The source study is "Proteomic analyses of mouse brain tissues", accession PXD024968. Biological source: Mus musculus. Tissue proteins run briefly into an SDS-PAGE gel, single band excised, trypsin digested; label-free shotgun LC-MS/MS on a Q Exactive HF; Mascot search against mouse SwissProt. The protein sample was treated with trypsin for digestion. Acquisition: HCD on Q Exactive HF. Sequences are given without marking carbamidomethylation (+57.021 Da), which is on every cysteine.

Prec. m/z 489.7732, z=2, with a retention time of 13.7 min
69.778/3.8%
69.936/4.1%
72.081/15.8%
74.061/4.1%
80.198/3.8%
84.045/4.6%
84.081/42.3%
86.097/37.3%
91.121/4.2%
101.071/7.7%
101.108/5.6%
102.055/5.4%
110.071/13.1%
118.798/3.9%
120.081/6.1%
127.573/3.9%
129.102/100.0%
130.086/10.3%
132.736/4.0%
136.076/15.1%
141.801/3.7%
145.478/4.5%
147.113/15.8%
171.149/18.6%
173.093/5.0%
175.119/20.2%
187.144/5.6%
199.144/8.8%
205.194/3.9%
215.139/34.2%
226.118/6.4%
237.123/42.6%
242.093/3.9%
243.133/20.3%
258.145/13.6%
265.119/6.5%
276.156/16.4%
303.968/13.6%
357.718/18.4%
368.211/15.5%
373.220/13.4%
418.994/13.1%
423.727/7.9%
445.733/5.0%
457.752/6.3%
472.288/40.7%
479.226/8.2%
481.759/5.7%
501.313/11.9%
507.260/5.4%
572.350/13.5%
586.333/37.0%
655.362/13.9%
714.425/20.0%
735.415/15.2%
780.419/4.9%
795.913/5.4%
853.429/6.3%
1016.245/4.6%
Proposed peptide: TYKNPSLR [99%]
Mods: none
Calculated mass: 977.5294 Da
Backbone bonds with an ion: 4 of 7
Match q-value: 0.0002
From protein: Adenylyl cyclase-associated protein 2 (Cap2, Q9CYT6)
Location: 286-293
Neutral mass: 977.532 Da
Order not shown by the fragments: T1-Y2, P5-L7
Fragment assignments: a1 at 74.06, immonium K-NH3 at 84.08, immonium L/I at 86.10, immonium K at 101.11, immonium Y at 136.08, y1 at 175.12, a2 at 237.12, b2 at 265.12, y6++ at 357.72, y4 at 472.29, b4 at 507.26, y5 at 586.33, y6 at 714.43